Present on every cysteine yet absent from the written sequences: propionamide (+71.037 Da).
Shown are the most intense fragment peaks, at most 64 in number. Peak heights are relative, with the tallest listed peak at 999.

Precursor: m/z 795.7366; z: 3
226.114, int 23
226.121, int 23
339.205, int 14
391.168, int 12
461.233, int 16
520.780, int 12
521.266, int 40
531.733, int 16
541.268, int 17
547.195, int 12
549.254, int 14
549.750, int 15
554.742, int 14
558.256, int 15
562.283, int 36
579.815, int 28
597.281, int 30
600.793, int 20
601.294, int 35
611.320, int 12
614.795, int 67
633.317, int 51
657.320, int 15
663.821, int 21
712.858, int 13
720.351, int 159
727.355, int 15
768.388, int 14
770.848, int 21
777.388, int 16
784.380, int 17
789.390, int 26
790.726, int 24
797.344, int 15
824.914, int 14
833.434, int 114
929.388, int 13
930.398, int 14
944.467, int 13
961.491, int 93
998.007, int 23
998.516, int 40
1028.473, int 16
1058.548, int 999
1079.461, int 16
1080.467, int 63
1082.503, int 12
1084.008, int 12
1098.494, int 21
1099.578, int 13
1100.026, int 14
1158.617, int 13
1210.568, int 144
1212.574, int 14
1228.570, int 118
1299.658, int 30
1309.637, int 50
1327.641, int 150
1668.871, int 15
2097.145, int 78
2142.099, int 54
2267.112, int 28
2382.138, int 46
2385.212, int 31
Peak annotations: 461.233 y4 | 562.283 y5 +T | 633.317 y6 +A | 720.351 y7 +S | 833.434 y8 +L | 961.491 y9 +Q | 1058.548 y10 +P | 998.007 y18^2+ | 2142.099 y19 +F | 391.168 b3 +ENF | 929.388 b7 | 1028.473 b8 +V | 558.256 b9^2+ +S | 1228.570 b10 +L | 614.795 b10^2+ | 1327.641 b11 +V | 712.858 b12^2+ +P | 944.467 y9-NH3 | 520.780 y10-H2O^2+ | 521.266 y10-NH3^2+ | 547.195 b4-H2O | 549.254 b9-H2O^2+ | 1210.568 b10-H2O | 1309.637 b11-H2O | 824.914 b14-NH3^2+ | 339.205 internal PQL | 549.750 b9-H2O^2+ isotope | 930.398 b7 isotope | 998.516 y18^2+ isotope
Ranked matches: {"ENFCNIHVSLVPQLSATGEQK": "99%"}
Error: +3.6 ppm
Intensity explained: 74%
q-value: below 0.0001
Protein match: CTP synthase 2 (CTPS2, Q9NRF8)
Position in protein: 173-193
Order not shown by the fragments: E1-N2, C4-H7, G18-K21

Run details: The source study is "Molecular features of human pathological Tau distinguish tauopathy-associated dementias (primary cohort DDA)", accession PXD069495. The sample originates from Homo sapiens. Experimental condition: material: cerebral cortex; clinical group: Alzheimer disease; extract: sarkosyl-insoluble fraction. The proteins were cleaved with trypsin. What were the spectra measured on? timsTOF Pro.